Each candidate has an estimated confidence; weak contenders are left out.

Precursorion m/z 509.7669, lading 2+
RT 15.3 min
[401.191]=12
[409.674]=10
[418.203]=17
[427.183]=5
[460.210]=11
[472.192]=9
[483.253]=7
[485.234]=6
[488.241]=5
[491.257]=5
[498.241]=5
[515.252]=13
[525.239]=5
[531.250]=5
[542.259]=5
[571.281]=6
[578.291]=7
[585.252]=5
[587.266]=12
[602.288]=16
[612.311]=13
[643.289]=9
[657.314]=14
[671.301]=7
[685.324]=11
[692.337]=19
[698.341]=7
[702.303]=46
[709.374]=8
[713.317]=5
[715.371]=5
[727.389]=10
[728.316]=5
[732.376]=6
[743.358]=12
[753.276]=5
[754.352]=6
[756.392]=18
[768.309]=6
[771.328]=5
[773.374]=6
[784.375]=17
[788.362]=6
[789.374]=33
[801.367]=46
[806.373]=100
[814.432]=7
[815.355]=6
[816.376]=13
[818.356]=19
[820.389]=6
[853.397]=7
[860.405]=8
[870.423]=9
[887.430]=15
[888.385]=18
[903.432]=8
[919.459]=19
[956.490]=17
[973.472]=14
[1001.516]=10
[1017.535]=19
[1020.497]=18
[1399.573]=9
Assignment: VLNNSKASW [0.99]
Mods: none
Formula: C45H71N13O14
Calculated monoisotopic mass: 1017.5243 Da
Cleavages seen: 7 of 8
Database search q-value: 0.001
Species: Homo sapiens
Neutral mass: 1017.519 Da
Stretches of unproven order: K6-A7
Fragment matches: y4+ at 491.257; y5+ at 578.291; y6+ at 692.337; b7+ at 727.389; y7-H2O+ at 788.362; y7+ at 806.373; b8+ at 814.432; y8+ at 919.459

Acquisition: The origin of the sample is Homo sapiens. Recorded for this sample: material: pleural effusion cells; clinical group: epithelioid malignant pleural mesothelioma; extract: HLA class I peptides (W6/32 immunoprecipitation). Note that the peptides were measured with no protease digestion. Analysis was carried out on Bruker Daltonics timsTOF series.